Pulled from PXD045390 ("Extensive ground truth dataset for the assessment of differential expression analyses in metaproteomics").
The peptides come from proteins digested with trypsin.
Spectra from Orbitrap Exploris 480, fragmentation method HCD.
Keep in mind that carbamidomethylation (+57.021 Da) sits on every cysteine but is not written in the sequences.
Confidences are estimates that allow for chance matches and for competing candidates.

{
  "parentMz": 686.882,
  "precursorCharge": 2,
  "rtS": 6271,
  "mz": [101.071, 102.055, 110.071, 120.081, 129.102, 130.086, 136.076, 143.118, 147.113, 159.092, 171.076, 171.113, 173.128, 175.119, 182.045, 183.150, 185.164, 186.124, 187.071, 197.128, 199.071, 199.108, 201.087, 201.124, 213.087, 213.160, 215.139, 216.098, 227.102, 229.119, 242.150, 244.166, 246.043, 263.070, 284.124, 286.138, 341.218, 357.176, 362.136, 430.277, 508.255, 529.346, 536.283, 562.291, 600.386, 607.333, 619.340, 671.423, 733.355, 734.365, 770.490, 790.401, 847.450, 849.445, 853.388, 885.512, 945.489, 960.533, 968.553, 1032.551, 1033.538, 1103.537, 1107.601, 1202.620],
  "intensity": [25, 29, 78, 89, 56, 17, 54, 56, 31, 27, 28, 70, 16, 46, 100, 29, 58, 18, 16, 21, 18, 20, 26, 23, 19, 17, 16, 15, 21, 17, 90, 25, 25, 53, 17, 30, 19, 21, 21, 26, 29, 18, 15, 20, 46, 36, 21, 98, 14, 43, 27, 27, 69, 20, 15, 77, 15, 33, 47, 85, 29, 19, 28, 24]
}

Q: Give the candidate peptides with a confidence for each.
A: GLAVM(+15.99)DVAAVALAR
Confidence in the match: very high
Other contenders: none

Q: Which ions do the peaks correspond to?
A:
  143.12 a2
  171.11 b2
  175.12 y1
  242.15 b3
  286.14 int. DVA
  341.22 b4
  357.18 int. DVAA
  362.14 int. VM(+15.99)D
  430.28 y4
  529.35 y5
  600.39 y6
  671.42 y7
  770.49 y8
  885.51 y9
  968.55 y10-CH4SO
  1032.55 y10

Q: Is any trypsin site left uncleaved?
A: No, none.

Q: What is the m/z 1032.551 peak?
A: The peak at m/z 1032.551 belongs to y10, i.e. the last 10 residues (MDVAAVALAR), charge 1+.

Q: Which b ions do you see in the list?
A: b2, b3 and b4.

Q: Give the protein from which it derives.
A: Uridylate kinase (pyrH, Q1MH52, Rhizobium johnstonii), residues 194 to 207; number of other genes with the same peptide: 1.